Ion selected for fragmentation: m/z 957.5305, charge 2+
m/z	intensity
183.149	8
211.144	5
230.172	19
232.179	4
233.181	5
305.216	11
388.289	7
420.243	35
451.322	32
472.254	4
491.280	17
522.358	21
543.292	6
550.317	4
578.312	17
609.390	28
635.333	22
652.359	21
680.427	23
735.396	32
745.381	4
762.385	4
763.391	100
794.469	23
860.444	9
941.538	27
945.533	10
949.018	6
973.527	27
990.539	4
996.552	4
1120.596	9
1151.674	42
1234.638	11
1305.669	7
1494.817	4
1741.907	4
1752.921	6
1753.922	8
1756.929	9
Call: [+304.2071]-DASGQPIFNASAK[+304.2071]
Confidence in the match: 0.99
Chemical formula: C72[13C]14H138N18[15N]4O26 | Calculated mass: 1913.0504 Da | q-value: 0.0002 | From protein: NF-kappa-B-repressing factor (NKRF, O15226) | Position in protein: 323-335 | Species: Homo sapiens | Neutral mass: 1913.046 Da
Assigned peaks: y1 = 451.322, y2 = 522.358, y3 = 609.390, y4 = 680.427, y5 = 794.469, y6 = 941.538, y8 = 1151.674, y12 = 1494.817, b1 = 420.243, b2 = 491.280, b3 = 578.312, b4 = 635.333, b5 = 763.391, b6 = 860.444, b7 = 973.527, b8 = 1120.596, b9 = 1234.638, b10 = 1305.669, b5-H2O = 745.381, a3 = 550.317, a5 = 735.396, a7 = 945.533, precursor-NH3(2+) = 949.018, int. PI-CO = 183.149, int. PI = 211.144, int. PIFN = 472.254, int. PIFNA = 543.292, whole tag = 305.216

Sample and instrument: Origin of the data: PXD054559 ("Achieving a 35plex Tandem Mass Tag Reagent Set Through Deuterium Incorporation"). Species of origin: Homo sapiens. Sample conditions: material: cells. Peptides were generated by digestion with trypsin. The fragmentation method was HCD.